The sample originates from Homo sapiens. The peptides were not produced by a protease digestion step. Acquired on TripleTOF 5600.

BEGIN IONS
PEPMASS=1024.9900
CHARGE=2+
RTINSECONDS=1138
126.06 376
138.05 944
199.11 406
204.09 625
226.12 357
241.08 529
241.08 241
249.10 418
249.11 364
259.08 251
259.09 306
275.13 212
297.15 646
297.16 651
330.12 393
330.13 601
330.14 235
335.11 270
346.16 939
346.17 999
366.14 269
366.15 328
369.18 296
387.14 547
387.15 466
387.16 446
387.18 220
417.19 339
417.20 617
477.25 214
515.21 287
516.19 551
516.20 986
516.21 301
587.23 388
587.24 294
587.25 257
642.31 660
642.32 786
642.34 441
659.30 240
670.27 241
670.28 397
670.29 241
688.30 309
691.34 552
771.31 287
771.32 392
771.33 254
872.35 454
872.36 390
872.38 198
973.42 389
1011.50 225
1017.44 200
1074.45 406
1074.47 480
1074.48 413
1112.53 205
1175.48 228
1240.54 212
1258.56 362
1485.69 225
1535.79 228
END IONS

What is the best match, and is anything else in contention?
(+42.01)-SEAGEATTTTTTTLPQAPTE 0.99

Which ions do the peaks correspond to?
241.08: b2-H2O
249.11: y2
259.09: b2
297.15: int. PQA
330.13: b3
346.16: y3
387.15: b4
417.19: y4
516.20: b5
587.23: b6
642.31: y6
670.27: b7-H2O
688.30: b7
771.32: b8-H2O
872.36: b9-H2O
973.42: b10-H2O
1074.45: b11-H2O
1175.48: b12-H2O

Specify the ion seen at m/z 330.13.
The identity of the m/z 330.13 peak is b3: the first 3 residues (SEA), charge 1+.

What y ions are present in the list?
y2, y3, y4 and y6.

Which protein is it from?
Y-box-binding protein 3 (YBX3, P16989), residues 2 to 21.

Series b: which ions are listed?
b2, b3, b4, b5, b6 and b7.